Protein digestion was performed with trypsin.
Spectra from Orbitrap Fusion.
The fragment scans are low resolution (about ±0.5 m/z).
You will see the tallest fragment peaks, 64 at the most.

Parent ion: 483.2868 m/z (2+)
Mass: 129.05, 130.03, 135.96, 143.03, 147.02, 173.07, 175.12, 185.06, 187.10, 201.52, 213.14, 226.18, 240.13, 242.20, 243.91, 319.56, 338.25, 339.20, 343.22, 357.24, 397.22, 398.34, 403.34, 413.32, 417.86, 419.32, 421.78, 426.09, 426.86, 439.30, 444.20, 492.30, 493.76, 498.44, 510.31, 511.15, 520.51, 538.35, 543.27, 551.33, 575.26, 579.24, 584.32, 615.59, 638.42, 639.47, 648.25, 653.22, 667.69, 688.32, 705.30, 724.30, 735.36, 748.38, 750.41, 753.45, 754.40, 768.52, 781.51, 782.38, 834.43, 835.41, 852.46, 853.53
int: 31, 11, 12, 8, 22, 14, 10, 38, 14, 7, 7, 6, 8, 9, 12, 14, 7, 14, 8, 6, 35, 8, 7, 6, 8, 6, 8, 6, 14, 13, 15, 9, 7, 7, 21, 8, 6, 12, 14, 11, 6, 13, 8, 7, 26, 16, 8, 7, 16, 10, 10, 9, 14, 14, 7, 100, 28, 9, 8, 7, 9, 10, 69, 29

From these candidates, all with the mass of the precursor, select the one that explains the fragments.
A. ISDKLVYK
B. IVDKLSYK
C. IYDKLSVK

Candidate B.

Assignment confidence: 0.99
Fragment annotation:
147.02	y1
397.22	y3
510.31	y4
638.42	y5
753.45	y6
852.46	y7
426.86	y7++
213.14	b2
129.05	y1-H2O
492.30	y4-H2O
439.30	b4-NH3
551.33	b5-H2O
185.06	a2
135.96	immonium Y
398.34	y3 M+1
511.15	y4 M+1
754.40	y6 M+1
853.53	y7 M+1